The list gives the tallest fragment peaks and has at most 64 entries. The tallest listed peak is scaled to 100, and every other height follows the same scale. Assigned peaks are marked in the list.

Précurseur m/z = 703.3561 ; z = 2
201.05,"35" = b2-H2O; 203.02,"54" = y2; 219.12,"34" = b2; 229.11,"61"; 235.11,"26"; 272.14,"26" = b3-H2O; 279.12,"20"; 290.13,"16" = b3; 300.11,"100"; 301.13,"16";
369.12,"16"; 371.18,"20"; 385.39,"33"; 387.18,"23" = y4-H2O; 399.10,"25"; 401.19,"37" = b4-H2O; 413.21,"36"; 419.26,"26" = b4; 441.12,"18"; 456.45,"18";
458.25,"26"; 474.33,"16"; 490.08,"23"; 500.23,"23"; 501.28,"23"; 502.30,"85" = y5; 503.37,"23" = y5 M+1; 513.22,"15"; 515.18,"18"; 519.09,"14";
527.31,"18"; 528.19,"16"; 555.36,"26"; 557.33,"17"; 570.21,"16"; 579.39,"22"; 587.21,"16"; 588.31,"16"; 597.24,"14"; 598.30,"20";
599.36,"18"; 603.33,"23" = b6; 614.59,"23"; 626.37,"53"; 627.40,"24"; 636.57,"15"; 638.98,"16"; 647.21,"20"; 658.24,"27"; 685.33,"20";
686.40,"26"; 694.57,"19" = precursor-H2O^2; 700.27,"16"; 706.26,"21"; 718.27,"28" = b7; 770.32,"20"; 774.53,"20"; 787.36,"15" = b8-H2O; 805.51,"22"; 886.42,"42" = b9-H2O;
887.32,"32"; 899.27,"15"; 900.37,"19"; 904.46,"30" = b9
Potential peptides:
1) AFAEALDSVPMALA (prob. 0.99)
Molecular formula: C63H100N14O20S
Calculated mass: 1404.6959 Da
Precursor mass error: +1.2 ppm
Share of listed intensity explained: 31%
Bond coverage: 7 of 13
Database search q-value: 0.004
Observed mass: 1404.698 Da
Peptide ends: one end was not made by the enzyme
Order not shown by the fragments: A1-F2, A5-L6, S8-V9, P10-A12, L13-A14

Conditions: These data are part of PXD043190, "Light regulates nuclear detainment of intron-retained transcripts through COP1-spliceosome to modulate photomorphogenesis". The sample originates from Arabidopsis thaliana. Immunoprecipitation of tagged DCS proteins, on-bead Lys-C/trypsin digestion, StageTip cleanup; Easy-nLC 1200 with a 35 cm C18 column, 75 min gradient; Orbitrap Eclipse DDA with HCD fragmentation and ion-trap MS2. Sample conditions: genotype: DCS5 overexpression (YFP tag); treatment: immunoprecipitation bait DCS5 (YFP tag). Proteolysis: trypsin. These are HCD spectra. Fragment m/z values are accurate only to about 0.5.